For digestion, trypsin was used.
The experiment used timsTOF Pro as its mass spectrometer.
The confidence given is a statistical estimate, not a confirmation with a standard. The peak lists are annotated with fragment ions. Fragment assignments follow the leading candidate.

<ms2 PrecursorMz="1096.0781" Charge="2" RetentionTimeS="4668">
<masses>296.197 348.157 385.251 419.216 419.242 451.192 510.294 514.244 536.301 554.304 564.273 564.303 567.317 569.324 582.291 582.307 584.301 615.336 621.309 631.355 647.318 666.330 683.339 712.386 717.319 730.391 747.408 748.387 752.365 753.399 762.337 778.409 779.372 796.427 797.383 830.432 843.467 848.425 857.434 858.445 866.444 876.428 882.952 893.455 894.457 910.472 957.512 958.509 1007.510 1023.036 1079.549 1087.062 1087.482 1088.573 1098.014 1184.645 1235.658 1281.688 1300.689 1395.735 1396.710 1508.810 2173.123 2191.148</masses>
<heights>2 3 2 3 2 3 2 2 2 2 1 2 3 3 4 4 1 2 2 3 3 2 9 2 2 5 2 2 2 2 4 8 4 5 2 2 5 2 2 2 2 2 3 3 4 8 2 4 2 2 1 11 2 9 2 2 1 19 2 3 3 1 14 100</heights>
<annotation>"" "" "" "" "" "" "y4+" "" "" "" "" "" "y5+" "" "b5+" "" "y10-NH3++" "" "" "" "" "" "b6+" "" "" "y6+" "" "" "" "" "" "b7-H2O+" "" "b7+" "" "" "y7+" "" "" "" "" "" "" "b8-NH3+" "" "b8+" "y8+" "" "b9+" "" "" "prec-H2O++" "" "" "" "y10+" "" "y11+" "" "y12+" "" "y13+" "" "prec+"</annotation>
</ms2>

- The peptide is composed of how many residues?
  Length: 19 residues.

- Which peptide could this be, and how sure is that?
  {"FGLTYTLNPNINLYGTYVK": "99%"}

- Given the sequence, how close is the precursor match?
  Expected m/z 1096.0753; deviation +2.5 ppm.

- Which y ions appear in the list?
  y4, y5, y6, y7, y8, y10, y11, y12 and y13.